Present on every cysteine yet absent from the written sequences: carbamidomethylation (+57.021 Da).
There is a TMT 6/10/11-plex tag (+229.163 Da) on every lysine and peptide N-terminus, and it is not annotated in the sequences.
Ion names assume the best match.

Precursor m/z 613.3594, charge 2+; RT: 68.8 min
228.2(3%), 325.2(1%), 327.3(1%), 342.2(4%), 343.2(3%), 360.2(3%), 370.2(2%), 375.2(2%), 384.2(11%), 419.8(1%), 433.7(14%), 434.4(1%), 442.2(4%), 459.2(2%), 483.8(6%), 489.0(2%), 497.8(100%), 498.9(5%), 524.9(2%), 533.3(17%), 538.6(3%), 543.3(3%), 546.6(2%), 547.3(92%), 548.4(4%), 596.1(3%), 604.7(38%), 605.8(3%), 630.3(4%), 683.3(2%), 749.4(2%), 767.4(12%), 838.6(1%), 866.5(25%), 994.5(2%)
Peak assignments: 360.2 y3 +QVN | 543.3 b3 +LTV | 630.3 b4 +S | 767.4 b5 +H | 384.2 b5++ | 866.5 b6 +V | 994.5 b7 +Q | 497.8 b7++ | 547.3 b8++ +V | 604.7 precursor-H2O++
Top hit: LTVSHVQVN (very high)
Mods: only the fixed ones | Formula: C51[13C]4H93N14[15N]O16 | Monoisotopic mass: 1224.7029 Da | Precursor mass error: +1.1 ppm | Share of listed intensity explained: 77% | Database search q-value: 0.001 | Termini: one end was not made by the enzyme

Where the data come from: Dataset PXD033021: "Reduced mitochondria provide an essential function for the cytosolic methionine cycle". The sample was sourced from Paratrimastix pyriformis. Sample details: material: cells; tmt channels: differential centrifugation subcellular fractions (LOPIT). The proteins had been digested by trypsin. Fragmentation by CID; spectra measured on Orbitrap Fusion. Fragment tolerance: 0.5 m/z.